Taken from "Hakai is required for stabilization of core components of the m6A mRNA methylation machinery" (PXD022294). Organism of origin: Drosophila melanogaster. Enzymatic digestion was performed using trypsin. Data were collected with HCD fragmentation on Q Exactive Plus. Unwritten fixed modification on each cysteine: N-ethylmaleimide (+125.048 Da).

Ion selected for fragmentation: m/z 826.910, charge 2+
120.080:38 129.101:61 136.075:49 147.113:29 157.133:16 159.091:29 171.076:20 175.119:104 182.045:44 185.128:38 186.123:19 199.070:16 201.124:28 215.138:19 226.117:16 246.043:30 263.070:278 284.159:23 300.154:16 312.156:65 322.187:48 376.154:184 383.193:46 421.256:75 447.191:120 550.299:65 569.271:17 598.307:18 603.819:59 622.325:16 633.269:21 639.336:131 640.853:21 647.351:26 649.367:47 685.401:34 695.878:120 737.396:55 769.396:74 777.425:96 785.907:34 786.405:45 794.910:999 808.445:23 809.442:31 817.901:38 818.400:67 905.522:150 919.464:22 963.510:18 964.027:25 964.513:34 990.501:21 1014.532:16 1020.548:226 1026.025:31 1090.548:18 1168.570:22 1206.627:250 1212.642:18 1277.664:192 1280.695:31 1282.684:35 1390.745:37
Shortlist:
1) DM[Oxidation]IAWDKQVEVFR	99%
Calculated mass: 1651.8028 Da; Explained intensity: 81%; Bonds covered: 12 of 12; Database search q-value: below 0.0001; Protein match: Dynein heavy chain, cytoplasmic (Dhc64C, P37276); Location: 1169-1181; Measured neutral mass: 1651.805 Da
Peak annotations:
imm. F: 120.080
IA-CO internal: 157.133
imm. W: 159.091
y1+: 175.119
IA internal: 185.128
b2-CH4SO+: 199.070
b2+: 263.070
b3-CH4SO+: 312.156
y2+: 322.187
b3+: 376.154
b4-CH4SO+: 383.193
y3+: 421.256
b4+: 447.191
y4+: 550.299
b5-CH4SO+: 569.271
y9++: 603.819
b5+: 633.269
y10++: 639.336
y5+: 649.367
y11++: 695.878
y12-CH4SO++: 737.396
y12++: 769.396
y6+: 777.425
parent-CH4SO++: 794.910
parent-H2O++: 817.901
parent-NH3++: 818.400
y7+: 905.522
y8+: 1020.548
b10-CH4SO+: 1168.570
y9+: 1206.627
y10+: 1277.664
y11+: 1390.745